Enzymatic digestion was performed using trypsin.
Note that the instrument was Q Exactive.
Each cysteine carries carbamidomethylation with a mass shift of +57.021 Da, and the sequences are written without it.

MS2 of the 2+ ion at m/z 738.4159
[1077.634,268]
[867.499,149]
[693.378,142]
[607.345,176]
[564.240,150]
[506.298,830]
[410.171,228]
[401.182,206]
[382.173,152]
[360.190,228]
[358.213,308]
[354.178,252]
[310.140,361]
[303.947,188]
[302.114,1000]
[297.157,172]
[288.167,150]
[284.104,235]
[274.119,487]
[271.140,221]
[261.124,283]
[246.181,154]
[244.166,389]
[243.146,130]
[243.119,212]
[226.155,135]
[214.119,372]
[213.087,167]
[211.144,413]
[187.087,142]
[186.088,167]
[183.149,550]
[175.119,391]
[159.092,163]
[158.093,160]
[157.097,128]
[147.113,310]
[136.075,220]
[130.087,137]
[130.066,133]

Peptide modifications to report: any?
No, nothing to report.

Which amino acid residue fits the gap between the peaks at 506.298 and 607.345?
A difference of 101.047 is observed; it matches threonine (T), residue mass 101.048.

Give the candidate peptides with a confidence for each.
GGVGQPLFLTPYVK (0.99)

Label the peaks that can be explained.
130.087 y1-NH3 | 136.075 imm Y | 147.113 y1 | 214.119 b3 | 243.146 a4 | 246.181 y2 | 271.140 b4 | 358.213 internal-PLF | 360.190 internal-PYV | 382.173 b5-NH3 | 506.298 y4 | 607.345 y5 | 867.499 y7 | 1077.634 y9